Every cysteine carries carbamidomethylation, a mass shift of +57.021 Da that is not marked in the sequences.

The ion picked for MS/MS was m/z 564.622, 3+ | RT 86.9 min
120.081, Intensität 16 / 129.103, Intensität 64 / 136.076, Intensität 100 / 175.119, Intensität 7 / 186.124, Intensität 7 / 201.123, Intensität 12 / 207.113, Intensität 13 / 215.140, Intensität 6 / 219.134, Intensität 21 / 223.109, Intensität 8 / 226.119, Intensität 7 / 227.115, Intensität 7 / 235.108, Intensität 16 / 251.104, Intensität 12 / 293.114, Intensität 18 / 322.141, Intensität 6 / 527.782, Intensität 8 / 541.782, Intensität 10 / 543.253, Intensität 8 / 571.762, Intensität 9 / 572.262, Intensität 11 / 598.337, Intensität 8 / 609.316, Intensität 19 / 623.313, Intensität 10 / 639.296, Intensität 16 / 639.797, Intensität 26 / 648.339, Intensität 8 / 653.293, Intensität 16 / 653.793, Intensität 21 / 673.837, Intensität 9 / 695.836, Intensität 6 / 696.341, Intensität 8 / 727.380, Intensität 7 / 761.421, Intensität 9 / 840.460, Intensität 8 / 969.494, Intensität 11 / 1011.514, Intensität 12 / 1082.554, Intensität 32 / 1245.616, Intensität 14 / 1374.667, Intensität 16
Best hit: DKFKEISYAYEVLS, probability 98%
Calculated monoisotopic mass: 1690.8454 Da
Intensity explained: 55%
Bonds covered: 7 of 13
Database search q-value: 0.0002
Source protein: DnaJ homolog subfamily A member 2-like (LOC113501015, A0A7E5WAV9)
Protein positions: 42-55
Species: Trichoplusia ni
Measured neutral mass: 1690.844 Da
Order taken from the database: D1-E5, S7-Y8, L13-S14
Peak identities: immonium F = 120.081, immonium Y = 136.076, y2-H2O = 201.123, internal YA-CO = 207.113, y2 = 219.134, internal SY-CO = 223.109, b2-H2O = 226.119, internal YA = 235.108, internal SY = 251.104, internal YE = 293.114, internal SYA = 322.141, b9^2 = 541.782, b10^2 = 623.313, b5 = 648.339, b6 = 761.421, b8 = 1011.514, b9 = 1082.554, b10 = 1245.616, b11 = 1374.667

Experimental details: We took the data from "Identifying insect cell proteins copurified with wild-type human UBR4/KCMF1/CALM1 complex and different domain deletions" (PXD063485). This sample is of Trichoplusia ni origin. The sample: strain: High Five cells; material: purified recombinant human UBR4/KCMF1/CALM1 complex with copurified insect proteins; extract: HisTrap affinity and size-exclusion purification. Digestion protease: Asp-N. Mass spectrometer Orbitrap Exploris 480, fragmentation HCD.